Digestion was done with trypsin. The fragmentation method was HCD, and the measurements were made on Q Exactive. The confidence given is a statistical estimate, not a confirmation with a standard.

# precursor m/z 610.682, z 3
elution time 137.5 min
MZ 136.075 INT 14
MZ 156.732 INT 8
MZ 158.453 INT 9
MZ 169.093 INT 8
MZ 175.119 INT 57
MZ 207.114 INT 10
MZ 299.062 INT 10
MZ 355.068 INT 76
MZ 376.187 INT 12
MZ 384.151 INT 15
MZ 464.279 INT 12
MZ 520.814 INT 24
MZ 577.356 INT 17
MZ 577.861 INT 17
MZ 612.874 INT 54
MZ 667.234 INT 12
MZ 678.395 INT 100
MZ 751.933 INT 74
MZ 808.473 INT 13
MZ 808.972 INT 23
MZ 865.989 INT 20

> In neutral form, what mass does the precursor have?
Neutral mass = 3 × (m/z − 1.00728) = 1829.024 Da.

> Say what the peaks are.
175.119 y1, 464.279 y8++, 520.814 y9++, 577.356 y10++, 612.874 y11++, 678.395 y12++, 751.933 y13++, 808.473 y14++, 865.989 y15++, 376.187 internal DLF, 577.861 y10++ isotope, 808.972 y14++ isotope

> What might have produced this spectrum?
* VDLFMALITAPVRLDR (firm)

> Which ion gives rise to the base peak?
The peak at m/z 678.395 is assigned to y12++, which represents the last 12 residues (MALITAPVRLDR), charge 2+.

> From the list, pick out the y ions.
y1, y8, y9, y10, y11, y12, y13, y14 and y15.

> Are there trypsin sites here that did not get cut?
1 in total, after R13.

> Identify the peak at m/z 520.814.
m/z 520.814 corresponds to y9++, i.e. the last 9 residues (ITAPVRLDR), charge 2+.